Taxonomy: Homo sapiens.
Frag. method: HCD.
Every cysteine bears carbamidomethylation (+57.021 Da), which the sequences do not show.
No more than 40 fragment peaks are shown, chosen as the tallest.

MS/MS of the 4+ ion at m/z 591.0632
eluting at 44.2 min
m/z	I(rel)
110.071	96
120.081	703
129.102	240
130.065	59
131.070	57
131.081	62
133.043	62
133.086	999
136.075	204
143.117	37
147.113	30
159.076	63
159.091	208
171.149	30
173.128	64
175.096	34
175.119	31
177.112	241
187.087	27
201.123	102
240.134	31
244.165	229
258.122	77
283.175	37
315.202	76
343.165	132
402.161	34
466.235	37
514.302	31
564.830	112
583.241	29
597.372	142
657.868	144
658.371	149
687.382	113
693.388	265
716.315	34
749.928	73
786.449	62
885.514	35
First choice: (ac)-ASQGISNYLAWFQQKPGKAPK, 90%
PTMs: acetylation on the N-terminus
Precursor error: -1.7 ppm
Share of listed intensity explained: 55%
Bond coverage: 8 of 20
Order taken from the database: A1-Y8, F12-K15, P16-K18
Peak annotations: 120.081 = imm. F, 693.388 = y12^2+, 129.102 = y1-H2O, 244.165 = y2, 159.091 = imm. W, 136.075 = imm. Y, 658.371 = y11^2+ iso1, 657.868 = y11^2+, 597.372 = y6, 564.830 = y10^2+, 201.123 = internal-IS, 258.122 = internal-AW, 315.202 = y3, 749.928 = y13^2+, 173.128 = internal-IS-CO, 283.175 = internal-KPG, 147.113 = y1